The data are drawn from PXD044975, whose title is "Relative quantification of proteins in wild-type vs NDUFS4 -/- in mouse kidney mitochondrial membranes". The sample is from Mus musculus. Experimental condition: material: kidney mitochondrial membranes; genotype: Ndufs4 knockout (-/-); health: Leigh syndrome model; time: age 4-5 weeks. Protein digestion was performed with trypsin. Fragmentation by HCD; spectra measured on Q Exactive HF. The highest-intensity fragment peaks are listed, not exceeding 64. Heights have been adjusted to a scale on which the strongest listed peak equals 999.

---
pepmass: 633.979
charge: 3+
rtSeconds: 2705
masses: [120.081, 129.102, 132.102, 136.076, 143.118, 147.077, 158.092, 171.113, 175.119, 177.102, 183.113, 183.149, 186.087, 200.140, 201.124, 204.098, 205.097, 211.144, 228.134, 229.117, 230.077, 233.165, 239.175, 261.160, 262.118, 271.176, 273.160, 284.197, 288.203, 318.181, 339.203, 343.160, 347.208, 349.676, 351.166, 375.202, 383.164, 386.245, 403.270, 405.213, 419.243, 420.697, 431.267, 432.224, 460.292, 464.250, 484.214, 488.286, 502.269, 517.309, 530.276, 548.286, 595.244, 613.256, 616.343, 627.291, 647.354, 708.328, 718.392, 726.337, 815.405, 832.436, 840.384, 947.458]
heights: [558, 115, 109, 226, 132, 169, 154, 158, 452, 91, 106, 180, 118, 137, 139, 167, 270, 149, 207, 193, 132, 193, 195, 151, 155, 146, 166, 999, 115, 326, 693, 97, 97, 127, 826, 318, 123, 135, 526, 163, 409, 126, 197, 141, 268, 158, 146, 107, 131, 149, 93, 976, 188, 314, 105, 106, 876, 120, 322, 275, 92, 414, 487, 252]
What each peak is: y_1 175.12; y_2 288.20; y_3 419.24; y_4 548.29; y_5 647.35; y_6 718.39; y_7 832.44; y_8 947.46; b_4 383.16; b_5 484.21; b_6 613.26; b_7 726.34; b_8 840.38; b_8^2 420.70; b_12^2 627.29; y_1-17 158.09; y_2-17 271.18; y_4-18 530.28; y_7-17 815.41; b_6-18 595.24; b_7-18 708.33; internal NLD 343.16
Plausible peptides:
1. SGTHTEINLDNAVEMIR - 99%
Molecular formula: C78H130N24O29S
Intensity explained: 39%
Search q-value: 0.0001
Measured neutral mass: 1898.915 Da
Termini: one end was not made by the enzyme
Order not shown by the fragments: S1-H4